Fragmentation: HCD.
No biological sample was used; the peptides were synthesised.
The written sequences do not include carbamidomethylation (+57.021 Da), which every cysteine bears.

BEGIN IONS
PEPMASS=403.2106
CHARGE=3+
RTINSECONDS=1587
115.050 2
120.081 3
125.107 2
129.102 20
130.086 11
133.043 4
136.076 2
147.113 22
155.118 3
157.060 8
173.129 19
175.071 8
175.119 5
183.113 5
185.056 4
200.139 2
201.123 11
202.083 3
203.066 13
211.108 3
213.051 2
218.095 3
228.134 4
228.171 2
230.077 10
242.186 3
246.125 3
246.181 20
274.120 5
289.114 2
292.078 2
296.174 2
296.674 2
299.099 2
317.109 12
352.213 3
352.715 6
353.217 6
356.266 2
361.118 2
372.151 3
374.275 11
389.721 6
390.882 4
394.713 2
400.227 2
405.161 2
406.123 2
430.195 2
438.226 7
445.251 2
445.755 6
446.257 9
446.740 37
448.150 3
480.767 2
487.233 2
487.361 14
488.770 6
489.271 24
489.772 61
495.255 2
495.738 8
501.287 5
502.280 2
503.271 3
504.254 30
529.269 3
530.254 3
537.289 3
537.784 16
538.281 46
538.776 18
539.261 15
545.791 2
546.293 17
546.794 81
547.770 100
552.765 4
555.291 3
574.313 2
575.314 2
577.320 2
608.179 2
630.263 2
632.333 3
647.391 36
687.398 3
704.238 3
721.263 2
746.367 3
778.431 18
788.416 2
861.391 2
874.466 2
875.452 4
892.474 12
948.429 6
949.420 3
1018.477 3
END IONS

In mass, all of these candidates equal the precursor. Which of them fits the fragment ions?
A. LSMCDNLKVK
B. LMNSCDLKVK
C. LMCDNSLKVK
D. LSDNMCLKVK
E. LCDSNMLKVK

(D)
Totals of matched b and y ions: 8 for A, 6 for B, 7 for C, 14 for D and 7 for E.

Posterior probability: 99%
Ion assignments: 147.113 -> y1; 246.181 -> y2; 374.275 -> y3; 487.361 -> y4; 647.391 -> y5; 778.431 -> y6; 389.721 -> y6²⁺; 892.474 -> y7; 446.740 -> y7²⁺; 504.254 -> y8²⁺; 547.770 -> y9²⁺; 201.123 -> b2; 430.195 -> b4; 721.263 -> b6; 129.102 -> y1-H2O; 130.086 -> y1-NH3; 228.171 -> y2-H2O; 356.266 -> y3-H2O; 875.452 -> y7-NH3; 438.226 -> y7-NH3²⁺; 495.738 -> y8-NH3²⁺; 539.261 -> y9-NH3²⁺; 183.113 -> b2-H2O; 704.238 -> b6-NH3; 173.129 -> a2; 175.071 -> internal SD-CO; 185.056 -> internal SD-H2O; 202.083 -> internal DN-CO; 203.066 -> internal SD; 230.077 -> internal DN; 242.186 -> internal LK; 246.125 -> internal CL-CO; 274.120 -> internal CL; 292.078 -> internal MC; 299.099 -> internal SDN-H2O; 317.109 -> internal SDN; 361.118 -> internal DNM; 405.161 -> internal MCL; 406.123 -> internal NMC; 448.150 -> internal SDNM; 501.287 -> internal CLKV; 133.043 -> immonium C(cam)